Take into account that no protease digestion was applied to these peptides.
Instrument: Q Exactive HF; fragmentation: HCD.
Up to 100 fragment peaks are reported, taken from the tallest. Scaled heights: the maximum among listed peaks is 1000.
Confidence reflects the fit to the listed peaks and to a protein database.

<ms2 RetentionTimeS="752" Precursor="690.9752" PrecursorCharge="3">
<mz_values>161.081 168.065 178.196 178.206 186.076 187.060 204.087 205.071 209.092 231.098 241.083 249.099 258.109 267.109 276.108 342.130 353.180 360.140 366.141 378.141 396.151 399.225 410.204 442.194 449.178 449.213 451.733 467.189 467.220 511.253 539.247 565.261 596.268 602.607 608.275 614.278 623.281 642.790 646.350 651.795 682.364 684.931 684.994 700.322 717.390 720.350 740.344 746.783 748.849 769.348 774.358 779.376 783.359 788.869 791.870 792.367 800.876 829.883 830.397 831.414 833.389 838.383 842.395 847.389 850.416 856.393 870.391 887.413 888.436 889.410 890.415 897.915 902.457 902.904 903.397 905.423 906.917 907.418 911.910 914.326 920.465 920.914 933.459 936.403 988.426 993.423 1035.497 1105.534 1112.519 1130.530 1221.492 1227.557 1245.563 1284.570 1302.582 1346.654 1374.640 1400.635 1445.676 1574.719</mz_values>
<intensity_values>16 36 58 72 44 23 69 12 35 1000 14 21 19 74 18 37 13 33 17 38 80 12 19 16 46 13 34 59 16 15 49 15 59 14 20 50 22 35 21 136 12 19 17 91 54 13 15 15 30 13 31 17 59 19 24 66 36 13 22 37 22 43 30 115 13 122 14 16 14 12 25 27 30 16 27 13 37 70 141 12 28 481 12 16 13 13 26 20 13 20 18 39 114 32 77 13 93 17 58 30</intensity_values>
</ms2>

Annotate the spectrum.
231.098	y(2) +PD
360.140	y(3) +E
838.383	y(16)^2+
902.904	y(17)^2+ +E
267.109	b(2) +EH
396.151	b(3) +E
467.189	b(4) +A
905.423	b(8)
1130.530	b(10) +PQ
1245.563	b(11) +D
623.281	b(11)^2+
1302.582	b(12) +G
651.795	b(12)^2+
700.322	b(13)^2+ +P
748.849	b(14)^2+ +P
792.367	b(15)^2+ +S
856.393	b(16)^2+ +Q
920.914	b(17)^2+ +E
342.130	y(3)-H2O
249.099	b(2)-H2O
378.141	b(3)-H2O
449.178	b(4)-H2O
830.397	b(7)-H2O
887.413	b(8)-H2O
1112.519	b(10)-H2O
1227.557	b(11)-H2O
614.278	b(11)-H2O^2+
1284.570	b(12)-H2O
642.790	b(12)-H2O^2+
783.359	b(15)-H2O^2+
847.389	b(16)-H2O^2+
911.910	b(17)-H2O^2+
258.109	int. QE
410.204	int. PPSQ
442.194	int. PSQE
539.247	int. PPSQE

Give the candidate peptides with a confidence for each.
1. EHEAPRQGPQDGPPSQEPD: 0.99